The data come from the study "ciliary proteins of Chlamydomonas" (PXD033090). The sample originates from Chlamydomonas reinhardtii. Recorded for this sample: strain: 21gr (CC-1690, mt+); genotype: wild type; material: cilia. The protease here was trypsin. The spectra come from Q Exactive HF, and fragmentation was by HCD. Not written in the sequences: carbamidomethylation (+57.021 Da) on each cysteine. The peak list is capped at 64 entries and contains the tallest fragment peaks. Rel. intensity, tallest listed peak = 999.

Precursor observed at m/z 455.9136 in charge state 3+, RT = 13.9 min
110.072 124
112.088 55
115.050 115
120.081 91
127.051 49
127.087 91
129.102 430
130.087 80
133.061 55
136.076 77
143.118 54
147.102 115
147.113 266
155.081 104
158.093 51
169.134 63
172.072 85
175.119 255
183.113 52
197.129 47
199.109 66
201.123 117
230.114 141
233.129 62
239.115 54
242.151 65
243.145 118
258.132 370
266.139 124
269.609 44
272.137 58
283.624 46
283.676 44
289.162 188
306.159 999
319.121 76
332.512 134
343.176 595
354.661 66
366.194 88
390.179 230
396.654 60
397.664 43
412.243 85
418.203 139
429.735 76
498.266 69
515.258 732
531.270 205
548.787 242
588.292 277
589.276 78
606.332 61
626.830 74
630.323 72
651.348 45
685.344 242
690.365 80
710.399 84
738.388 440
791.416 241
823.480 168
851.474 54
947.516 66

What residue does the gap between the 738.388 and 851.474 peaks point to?
The difference is 113.086, which corresponds to leucine or isoleucine (L/I), residue mass 113.084.

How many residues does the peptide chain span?
A total of 13 residues.

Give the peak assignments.
m/z 175.119: y1 +R
m/z 289.162: y2 +N
m/z 418.203: y3 +E
m/z 515.258: y4 +P
m/z 258.132: y4++
m/z 606.332: y11++
m/z 155.081: b2 +GP
m/z 738.388: b8
m/z 851.474: b9 +I
m/z 158.093: y1-NH3
m/z 272.137: y2-NH3
m/z 306.159: y5-NH3++
m/z 127.087: a2
m/z 710.399: a8
m/z 823.480: a9
m/z 112.088: immonium R-NH3

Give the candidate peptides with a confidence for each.
GPSRPVSGIPENR
Confidence in the match: almost certain

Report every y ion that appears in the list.
y1, y2, y3, y4 and y11.

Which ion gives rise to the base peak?
Ion y5-NH3++ is the peak at m/z 306.159: the last 5 residues (IPENR), charge 2+ after loss of ammonia.

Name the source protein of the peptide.
Ion transport domain-containing protein (CHLRE_02g112200v5, A0A2K3E314), residues 2560 to 2572.

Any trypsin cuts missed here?
Missed cleavages: none.